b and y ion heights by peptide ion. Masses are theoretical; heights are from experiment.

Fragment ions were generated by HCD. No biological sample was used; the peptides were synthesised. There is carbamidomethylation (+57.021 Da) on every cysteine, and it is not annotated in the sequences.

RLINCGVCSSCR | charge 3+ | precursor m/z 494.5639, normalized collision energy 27
175.119/112 [y1]
249.163/19 [b4^2+]
255.110/10 [y4^2+]
270.192/13 [b2]
329.179/58 [b5^2+]
335.126/174 [y5^2+]
357.689/80 [b6^2+]
383.277/80 [b3]
384.660/11 [y6^2+]
407.224/19 [b7^2+]
422.182/97 [y3]
493.186/25 [y8^2+]
497.319/107 [b4]
509.214/294 [y4]
657.350/47 [b5]
669.244/1000 [y5]
714.372/557 [b6]
768.313/61 [y6]
813.440/205 [b7]
825.334/66 [y7]

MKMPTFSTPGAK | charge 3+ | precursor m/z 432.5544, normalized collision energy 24
147.113/21 [y1]
186.616/131 [y4^2+]
218.150/32 [y2]
237.140/37 [y5^2+]
260.143/105 [b2]
275.171/65 [y3]
280.656/19 [y6^2+]
295.145/63 [b5^2+]
354.190/76 [y7^2+]
368.680/42 [b6^2+]
372.224/1000 [y4]
391.183/115 [b3]
412.196/22 [b7^2+]
453.240/125 [y9^2+]
473.272/273 [y5]
488.236/19 [b4]
518.760/60 [y10^2+]
560.304/857 [y6]
582.808/224 [y11^2+]
589.284/206 [b5]
707.372/392 [y7]
736.352/55 [b6]
808.420/42 [y8]
823.384/39 [b7]
905.473/103 [y9]

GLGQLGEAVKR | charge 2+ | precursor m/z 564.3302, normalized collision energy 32
171.113/259 [b2]
175.119/128 [y1]
228.134/56 [b3]
303.214/66 [y2]
330.195/24 [y6^2+]
356.193/123 [b4]
386.737/78 [y7^2+]
402.282/49 [y3]
450.767/35 [y8^2+]
469.277/49 [b5]
473.319/168 [y4]
479.277/367 [y9^2+]
526.298/6 [b6]
535.819/52 [y10^2+]
602.362/98 [y5]
655.341/10 [b7]
659.383/1000 [y6]
726.378/8 [b8]
772.468/620 [y7]
825.446/7 [b9]
900.526/54 [y8]
957.548/290 [y9]

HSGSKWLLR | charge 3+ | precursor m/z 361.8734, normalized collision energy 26
175.119/219 [y1]
201.147/9 [y3^2+]
225.098/239 [b2]
249.127/20 [b5^2+]
282.120/52 [b3]
288.203/356 [y2]
294.187/47 [y4^2+]
342.167/120 [b6^2+]
358.234/32 [y5^2+]
369.152/165 [b4]
398.709/32 [b7^2+]
401.287/1000 [y3]
401.750/20 [y6^2+]
430.261/45 [y7^2+]
455.251/5 [b8^2+]
473.777/201 [y8^2+]
497.247/181 [b5]
587.366/554 [y4]
683.326/5 [b6]
715.461/15 [y5]
796.410/1 [b7]
802.493/7 [y6]
859.515/1 [y7]

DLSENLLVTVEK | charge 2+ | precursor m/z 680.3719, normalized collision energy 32
147.113/160 [y1]
229.118/843 [b2]
276.155/345 [y2]
316.150/201 [b3]
375.224/259 [y3]
445.193/49 [b4]
476.271/1000 [y4]
559.236/70 [b5]
566.316/6 [y10^2+]
575.340/657 [y5]
672.320/126 [b6]
688.424/728 [y6]
785.404/26 [b7]
801.508/253 [y7]
884.472/7 [b8]
915.551/429 [y8]
985.520/10 [b9]
1044.594/204 [y9]
1131.626/542 [y10]

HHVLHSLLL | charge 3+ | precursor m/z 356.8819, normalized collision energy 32
132.102/526 [y1]
138.066/24 [b2^2+]
244.142/44 [b4^2+]
245.186/35 [y2]
275.125/318 [b2]
312.672/869 [b5^2+]
356.188/1000 [b6^2+]
374.194/193 [b3]
412.730/51 [b7^2+]
469.272/29 [b8^2+]
487.278/482 [b4]
624.336/88 [b5]
711.369/65 [b6]
824.453/13 [b7]

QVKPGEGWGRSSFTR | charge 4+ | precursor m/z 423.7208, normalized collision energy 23
175.119/27 [y1]
228.134/17 [b2]
276.167/24 [y2]
299.153/5 [y5^2+]
320.177/5 [b6^2+]
332.839/77 [y8^3+]
351.846/94 [y9^3+]
377.204/16 [y6^2+]
405.714/1000 [y7^2+]
413.867/5 [y11^3+]
423.235/385 [y3]
446.218/92 [y12^3+]
470.238/7 [b9^2+]
488.916/272 [y13^3+]
498.754/412 [y8^2+]
506.588/7 [b14^3+]
510.267/16 [y4]
521.939/65 [y14^3+]
527.265/969 [y9^2+]
591.786/73 [y10^2+]
597.299/14 [y5]
620.297/66 [y11^2+]
639.346/7 [b6]
668.823/342 [y12^2+]
696.367/6 [b7]

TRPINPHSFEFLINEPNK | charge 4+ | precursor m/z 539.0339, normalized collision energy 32
147.113/24 [y1]
244.129/10 [y4^2+]
258.156/47 [b2]
261.156/47 [y2]
340.198/35 [b6^2+]
357.693/25 [y6^2+]
358.208/375 [y3]
408.727/65 [b7^2+]
452.243/153 [b8^2+]
468.293/14 [b4]
487.251/48 [y4]
525.778/87 [b9^2+]
582.336/106 [b5]
590.299/1000 [b10^2+]
601.294/396 [y5]
663.833/810 [b11^2+]
714.378/254 [y6]
720.375/173 [b12^2+]
816.448/69 [b7]
827.462/37 [y7]
903.480/19 [b8]

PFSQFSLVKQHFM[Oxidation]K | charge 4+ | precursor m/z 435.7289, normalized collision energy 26
147.113/125 [y1]
245.128/228 [b2]
289.641/10 [y4^2+]
294.148/96 [y2]
311.837/20 [y7^3+]
332.160/147 [b3]
349.532/65 [y8^3+]
378.543/85 [y9^3+]
417.718/301 [y6^2+]
427.566/42 [y10^3+]
433.900/13 [b11^3+]
441.217/141 [y3]
460.219/798 [b4]
467.252/734 [y7^2+]
499.262/78 [y12^3+]
517.787/18 [b9^2+]
523.794/673 [y8^2+]
531.934/19 [b13^3+]
548.285/80 [y13^3+]
567.310/1000 [y9^2+]
578.276/109 [y4]
607.287/211 [b5]
640.845/338 [y10^2+]
694.320/67 [b6]
704.874/61 [y11^2+]
706.334/157 [y5]
748.390/100 [y12^2+]
834.429/191 [y6]
933.497/79 [y7]

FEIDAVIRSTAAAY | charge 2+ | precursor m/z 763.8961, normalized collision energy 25
182.081/548 [y1]
253.118/748 [y2]
277.118/1000 [b2]
324.155/216 [y3]
390.202/175 [b3]
395.193/125 [y4]
496.240/38 [y5]
505.229/162 [b4]
516.280/19 [b9^2+]
566.803/73 [b10^2+]
576.266/192 [b5]
583.272/23 [y6]
602.322/344 [b11^2+]
625.841/78 [y12^2+]
637.841/929 [b12^2+]
673.359/668 [b13^2+]
675.335/241 [b6]
739.373/327 [y7]
788.419/77 [b7]
852.457/489 [y8]
944.520/160 [b8]
951.526/291 [y9]
1022.563/185 [y10]
1031.552/65 [b9]
1132.600/197 [b10]
1137.590/394 [y11]
1203.637/316 [b11]
1250.674/325 [y12]
1274.674/451 [b12]
1345.711/171 [b13]
1379.717/17 [y13]

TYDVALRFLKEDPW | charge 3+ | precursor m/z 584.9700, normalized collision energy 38
205.097/189 [y1]
265.118/75 [b2]
302.150/1000 [y2]
380.145/64 [b3]
417.177/70 [y3]
545.788/5 [y8^2+]
602.330/13 [y9^2+]
637.848/27 [y10^2+]
674.314/19 [y5]
687.382/40 [y11^2+]
726.380/16 [b12^2+]
744.896/65 [y12^2+]
774.906/4 [b13^2+]
826.428/11 [y13^2+]
934.467/7 [y7]
1274.689/13 [y10]

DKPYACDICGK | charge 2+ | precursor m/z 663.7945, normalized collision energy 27
147.113/14 [y1]
204.134/60 [y2]
244.129/211 [b2]
341.182/12 [b3]
364.165/88 [y3]
425.674/1 [b7^2+]
477.249/85 [y4]
493.707/9 [y8^2+]
504.245/15 [b4]
542.234/1000 [y9^2+]
575.282/21 [b5]
592.276/40 [y5]
606.281/146 [y10^2+]
735.313/12 [b6]
752.307/104 [y6]
823.344/217 [y7]
850.340/34 [b7]
963.424/22 [b8]
986.407/142 [y8]
1083.460/901 [y9]
1123.455/16 [b9]
1180.476/7 [b10]

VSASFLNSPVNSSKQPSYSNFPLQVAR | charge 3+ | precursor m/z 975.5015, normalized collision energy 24
175.119/95 [y1]
187.108/122 [b2]
246.156/97 [y2]
258.145/37 [b3]
342.214/43 [y6^2+]
345.177/127 [b4]
345.224/72 [y3]
473.283/43 [y4]
492.245/125 [b5]
516.285/72 [y9^2+]
597.817/28 [y10^2+]
605.329/172 [b6]
683.420/577 [y6]
689.859/605 [y12^2+]
719.372/154 [b7]
753.889/27 [y13^2+]
773.897/160 [b15^2+]
806.404/174 [b8]
817.936/71 [y14^2+]
822.423/35 [b16^2+]
830.488/175 [y7]
861.452/143 [y15^2+]
865.939/32 [b17^2+]
903.457/41 [b9]
904.968/139 [y16^2+]
944.531/206 [y8]
947.471/83 [b18^2+]
961.990/208 [y17^2+]
1002.525/54 [b10]
1011.524/55 [y18^2+]
1031.563/332 [y9]
1048.008/50 [b20^2+]
1060.050/1000 [y19^2+]
1103.566/614 [y20^2+]
1116.568/37 [b11]
1121.542/83 [b21^2+]
1160.588/933 [y21^2+]
1194.627/144 [y10]
1203.600/40 [b12]
1217.130/489 [y22^2+]
1281.659/68 [y11]
1290.640/204 [b24^2+]
1290.664/204 [y23^2+]
1334.180/148 [y24^2+]
1369.698/59 [y25^2+]
1378.711/518 [y12]
1413.214/42 [y26^2+]
1418.727/44 [b14]
1506.770/58 [y13]
1546.786/113 [b15]